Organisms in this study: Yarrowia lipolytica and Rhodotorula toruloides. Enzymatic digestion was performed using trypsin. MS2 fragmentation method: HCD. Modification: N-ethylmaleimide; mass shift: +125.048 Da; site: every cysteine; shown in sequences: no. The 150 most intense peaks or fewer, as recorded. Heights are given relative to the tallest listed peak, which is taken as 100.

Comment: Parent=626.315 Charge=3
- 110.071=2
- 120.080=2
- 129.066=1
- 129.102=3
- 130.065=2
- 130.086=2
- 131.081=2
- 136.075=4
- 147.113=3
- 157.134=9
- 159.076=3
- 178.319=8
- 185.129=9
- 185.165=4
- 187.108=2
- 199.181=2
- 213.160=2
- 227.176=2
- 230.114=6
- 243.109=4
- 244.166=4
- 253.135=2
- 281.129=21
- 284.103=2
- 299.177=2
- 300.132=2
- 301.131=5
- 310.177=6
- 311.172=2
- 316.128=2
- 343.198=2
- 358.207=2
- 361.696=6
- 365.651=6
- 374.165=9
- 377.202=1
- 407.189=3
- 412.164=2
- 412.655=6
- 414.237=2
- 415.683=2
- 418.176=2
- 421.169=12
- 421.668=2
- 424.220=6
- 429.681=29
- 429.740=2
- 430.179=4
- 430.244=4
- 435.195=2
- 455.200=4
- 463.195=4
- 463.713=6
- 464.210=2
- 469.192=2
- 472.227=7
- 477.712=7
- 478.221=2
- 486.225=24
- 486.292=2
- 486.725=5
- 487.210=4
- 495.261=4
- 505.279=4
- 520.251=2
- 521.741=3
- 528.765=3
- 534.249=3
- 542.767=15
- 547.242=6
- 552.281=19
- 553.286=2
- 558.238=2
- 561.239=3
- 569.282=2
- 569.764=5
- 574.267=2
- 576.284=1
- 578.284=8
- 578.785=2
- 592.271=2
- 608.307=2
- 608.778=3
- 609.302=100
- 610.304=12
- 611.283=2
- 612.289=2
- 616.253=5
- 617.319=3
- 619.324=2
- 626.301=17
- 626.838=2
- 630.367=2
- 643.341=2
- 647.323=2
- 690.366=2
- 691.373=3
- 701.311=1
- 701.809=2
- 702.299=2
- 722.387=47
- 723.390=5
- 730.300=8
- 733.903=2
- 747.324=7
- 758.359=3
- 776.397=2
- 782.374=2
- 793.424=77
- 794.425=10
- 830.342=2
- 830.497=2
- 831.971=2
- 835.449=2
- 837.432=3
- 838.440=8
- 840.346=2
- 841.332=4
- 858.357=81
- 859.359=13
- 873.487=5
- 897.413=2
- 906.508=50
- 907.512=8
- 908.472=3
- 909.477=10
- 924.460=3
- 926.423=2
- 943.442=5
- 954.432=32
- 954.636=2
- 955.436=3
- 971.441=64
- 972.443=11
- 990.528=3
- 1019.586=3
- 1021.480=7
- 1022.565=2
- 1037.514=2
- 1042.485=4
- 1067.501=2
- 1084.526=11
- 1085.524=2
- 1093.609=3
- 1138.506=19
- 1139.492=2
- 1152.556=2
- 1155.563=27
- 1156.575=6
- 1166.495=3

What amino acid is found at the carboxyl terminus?
Lysine (K)

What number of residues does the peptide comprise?
16 residues long.

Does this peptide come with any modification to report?
No modifications to list.

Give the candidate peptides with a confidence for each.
{"YHWENQIIALGGANYK": "99%"}

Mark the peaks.
- 110.07: immonium H
- 129.07: int. GA
- 129.10: y1-H2O
- 130.09: y1-NH3
- 136.08: immonium Y
- 147.11: y1
- 157.13: int. IA-CO
- 185.13: int. IA
- 199.18: int. II-CO
- 227.18: int. II
- 243.11: int. NQ
- 300.13: int. GGAN
- 301.13: b2
- 310.18: y2
- 316.13: int. WE
- 361.70: y7++
- 365.65: b5++
- 421.17: b6-NH3++
- 421.67: b6-NH3++ M+1
- 424.22: y3
- 429.68: b6++
- 430.18: b6++ M+1
- 477.71: b7-NH3++
- 486.23: b7++
- 486.73: b7++ M+1
- 487.21: b3
- 495.26: y4
- 534.25: b8-NH3++
- 542.77: b8++
- 552.28: y5
- 553.29: y5 M+1
- 569.28: b9-H2O++
- 578.28: b9++
- 578.79: b9++ M+1
- 592.27: y6-NH3
- 609.30: y6
- 610.30: y6 M+1
- 616.25: b4
- 702.30: a5
- 722.39: y7
- 723.39: y7 M+1
- 730.30: b5
- 776.40: y8-NH3
- 793.42: y8
- 794.43: y8 M+1
- 840.35: b6-H2O
- 841.33: b6-NH3
- 858.36: b6
- 859.36: b6 M+1
- 906.51: y9
- 907.51: y9 M+1
- 943.44: a7
- 971.44: b7
- 972.44: b7 M+1
- 1019.59: y10
- 1067.50: b8-NH3
- 1084.53: b8
- 1085.52: b8 M+1
- 1155.56: b9
- 1156.58: b9 M+1
Probable co-eluting peptide: LWGDNYFNPK, charge 2, m/z 627.30; its peaks: y2 244.17, y3 358.21, y4 505.28, y7 897.41, y8 954.43